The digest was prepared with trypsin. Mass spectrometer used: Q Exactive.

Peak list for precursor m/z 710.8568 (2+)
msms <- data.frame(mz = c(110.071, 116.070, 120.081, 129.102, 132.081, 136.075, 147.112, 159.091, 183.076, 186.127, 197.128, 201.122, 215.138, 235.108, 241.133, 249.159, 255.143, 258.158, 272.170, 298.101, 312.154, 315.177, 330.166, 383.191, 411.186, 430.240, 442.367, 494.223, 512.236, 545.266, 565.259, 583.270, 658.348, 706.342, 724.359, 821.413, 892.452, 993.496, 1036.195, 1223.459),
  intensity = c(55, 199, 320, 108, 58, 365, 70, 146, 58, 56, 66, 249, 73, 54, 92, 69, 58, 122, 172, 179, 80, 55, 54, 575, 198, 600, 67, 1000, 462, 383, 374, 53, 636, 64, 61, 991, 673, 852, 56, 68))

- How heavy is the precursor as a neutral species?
  1419.699 Da, i.e. (m/z − 1.00728) × 2.

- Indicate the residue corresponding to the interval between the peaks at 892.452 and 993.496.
  Observed 101.044, residue mass 101.048, matched to threonine (T).

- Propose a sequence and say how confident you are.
  QADITAYIDSARP
Confidence: confident, 99%
Not ruled out: -

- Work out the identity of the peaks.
  116.070	y1
136.075	imm(Y)
183.076	b2-NH3
197.128	internal IT-H2O
215.138	internal IT
235.108	internal AY
255.143	y2-NH3
272.170	y2
298.101	b3-NH3
312.154	internal DIT-H2O
315.177	internal SAR
330.166	internal DIT
411.186	b4-NH3
430.240	y4
512.236	b5-NH3
545.266	y5
583.270	b6-NH3
658.348	y6
821.413	y7
892.452	y8
993.496	y9

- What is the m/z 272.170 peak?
  The peak at m/z 272.170 is the ion y2, which here means the last 2 residues (RP), charge 1+.

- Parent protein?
  ABC transporter substrate-binding protein PnrA-like domain-containing protein (HMPREF9195_01189, A0AA87NRV4, Treponema medium), residues 347 to 359.